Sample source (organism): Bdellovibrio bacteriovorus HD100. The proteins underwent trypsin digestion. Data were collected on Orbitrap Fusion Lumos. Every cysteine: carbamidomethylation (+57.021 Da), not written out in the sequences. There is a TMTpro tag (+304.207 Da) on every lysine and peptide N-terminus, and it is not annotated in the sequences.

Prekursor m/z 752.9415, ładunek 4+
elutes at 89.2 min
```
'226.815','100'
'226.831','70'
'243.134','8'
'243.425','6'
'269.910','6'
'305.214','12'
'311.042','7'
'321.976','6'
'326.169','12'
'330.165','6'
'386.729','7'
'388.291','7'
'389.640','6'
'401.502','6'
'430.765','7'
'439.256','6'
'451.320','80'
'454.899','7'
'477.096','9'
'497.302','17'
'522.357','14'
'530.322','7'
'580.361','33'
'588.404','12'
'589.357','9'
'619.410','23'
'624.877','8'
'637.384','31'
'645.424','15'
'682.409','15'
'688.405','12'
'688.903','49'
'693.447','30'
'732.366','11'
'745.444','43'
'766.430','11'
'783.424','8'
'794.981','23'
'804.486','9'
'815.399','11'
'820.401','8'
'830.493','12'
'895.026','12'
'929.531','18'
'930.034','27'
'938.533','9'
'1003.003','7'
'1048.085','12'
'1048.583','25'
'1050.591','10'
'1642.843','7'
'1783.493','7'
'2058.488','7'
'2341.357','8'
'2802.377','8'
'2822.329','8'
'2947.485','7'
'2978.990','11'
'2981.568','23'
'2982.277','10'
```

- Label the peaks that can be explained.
  451.320 y1 +K, 580.361 y2 +E, 693.447 y3 +L, 589.357 b5^2, 624.877 b6^2 +A, 688.903 b7^2 +Q, 745.444 b8^2 +L, 794.981 b9^2 +V, 830.493 b10^2 +A, 895.026 b11^2 +E, 938.533 b12^2 +S, 804.486 y4-NH3, 929.531 b12-H2O^2, 930.034 b12-NH3^2, 326.169 int(PDL), 330.165 int(ESI), 305.214 tag ion

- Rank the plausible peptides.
  KPDLDAQLVAESIAQQLEK (prob. 0.99)

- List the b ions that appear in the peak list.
  b5, b6, b7, b8, b9, b10, b11 and b12.